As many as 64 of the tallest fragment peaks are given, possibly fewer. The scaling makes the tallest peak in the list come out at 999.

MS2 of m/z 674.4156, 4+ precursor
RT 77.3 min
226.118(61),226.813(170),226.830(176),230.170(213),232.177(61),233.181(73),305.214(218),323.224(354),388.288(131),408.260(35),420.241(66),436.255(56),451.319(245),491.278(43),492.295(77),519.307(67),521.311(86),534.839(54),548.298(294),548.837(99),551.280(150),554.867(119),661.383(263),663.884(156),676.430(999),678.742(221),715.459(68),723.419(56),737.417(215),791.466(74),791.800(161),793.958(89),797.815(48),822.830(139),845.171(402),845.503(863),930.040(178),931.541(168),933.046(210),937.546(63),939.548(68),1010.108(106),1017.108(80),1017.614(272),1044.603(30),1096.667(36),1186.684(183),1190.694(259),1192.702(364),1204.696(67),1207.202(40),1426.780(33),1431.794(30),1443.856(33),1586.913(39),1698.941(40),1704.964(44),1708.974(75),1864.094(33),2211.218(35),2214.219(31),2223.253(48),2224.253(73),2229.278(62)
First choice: [TMTpro]-MDK[TMTpro]ITEFIK[TMTpro]PQK[TMTpro] [secure]
Elemental formula: C99[13C]28H212N20[15N]8O31S; Explained intensity: 29%; From protein: Ribosome-binding ATPase YchF (ychF, Q6MJR2); Position in protein: 51-62; Taxon: Bdellovibrio bacteriovorus; Measured neutral mass: 2693.633 Da; Residues whose order the peaks leave open: T5-E6, P10-Q11
Peak assignments:
* 451.319 = y1+
* 676.430 = y3+
* 554.867 = y4++
* 715.459 = y10+++
* 436.255 = b1+
* 551.280 = b2+
* 492.295 = b3++
* 1096.667 = b4+
* 548.837 = b4++
* 663.884 = b6++
* 737.417 = b7++
* 1586.913 = b8+
* 793.958 = b8++
* 1010.108 = b9++
* 408.260 = a1+
* 305.214 = cleaved tag

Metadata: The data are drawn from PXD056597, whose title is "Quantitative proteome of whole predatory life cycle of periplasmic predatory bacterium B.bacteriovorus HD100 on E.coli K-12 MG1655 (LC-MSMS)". The biological source of the sample is Bdellovibrio bacteriovorus HD100. Sample details: strain: HD100 and K-12 MG1655; material: cell pellet; genotype: wild type; medium: Ca/HEPES buffer. Enzymatic digestion was performed using trypsin. Acquired on Orbitrap Fusion Lumos.